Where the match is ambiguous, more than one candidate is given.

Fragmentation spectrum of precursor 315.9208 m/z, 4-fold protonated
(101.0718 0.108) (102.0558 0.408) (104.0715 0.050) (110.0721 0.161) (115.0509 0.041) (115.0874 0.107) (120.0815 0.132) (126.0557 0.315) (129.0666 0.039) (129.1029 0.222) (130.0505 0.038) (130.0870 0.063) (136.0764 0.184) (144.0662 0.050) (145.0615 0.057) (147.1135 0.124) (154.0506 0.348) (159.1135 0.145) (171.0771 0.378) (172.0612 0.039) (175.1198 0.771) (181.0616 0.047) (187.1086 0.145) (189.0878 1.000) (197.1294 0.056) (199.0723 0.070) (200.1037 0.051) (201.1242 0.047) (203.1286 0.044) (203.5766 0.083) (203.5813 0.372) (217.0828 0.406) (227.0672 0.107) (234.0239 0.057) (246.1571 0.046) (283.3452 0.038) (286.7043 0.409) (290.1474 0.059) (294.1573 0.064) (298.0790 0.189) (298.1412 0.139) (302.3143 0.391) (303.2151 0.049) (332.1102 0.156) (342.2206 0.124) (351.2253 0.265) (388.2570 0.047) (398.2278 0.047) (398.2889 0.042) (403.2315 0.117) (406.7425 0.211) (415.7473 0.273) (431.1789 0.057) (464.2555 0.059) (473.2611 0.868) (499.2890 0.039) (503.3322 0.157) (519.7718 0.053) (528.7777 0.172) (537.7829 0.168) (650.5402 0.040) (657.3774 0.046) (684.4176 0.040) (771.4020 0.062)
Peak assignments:
102.0558	imm(E)
159.1135	a2
175.1198	y1
187.1086	b2
286.7043	y4++
298.1412	b3-H2O
303.2151	y2
332.1102	internal SED
342.2206	y5-H2O++
351.2253	y5++
398.2889	internal LRK
406.7425	y6-H2O++
415.7473	y6++
431.1789	b4
464.2555	y7-H2O++
473.2611	y7++
528.7777	y8-H2O++
537.7829	y8++
684.4176	y5-NH3
Candidate: VSEDEELRKR
ID confidence: high
Next best: nothing close
Modified residues: none; Theoretical neutral mass: 1259.6470 Da; Precursor error: +5.6 ppm; Backbone bonds with an ion: 7 of 9; Taxon: Bos taurus

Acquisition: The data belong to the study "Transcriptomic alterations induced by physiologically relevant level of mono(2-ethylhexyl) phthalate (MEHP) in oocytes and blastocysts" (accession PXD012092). Organism of origin: Bos taurus. The sample: material: in vitro matured oocytes (pool of 200). Proteolysis: trypsin. Measurements were performed with Q Exactive as the instrument.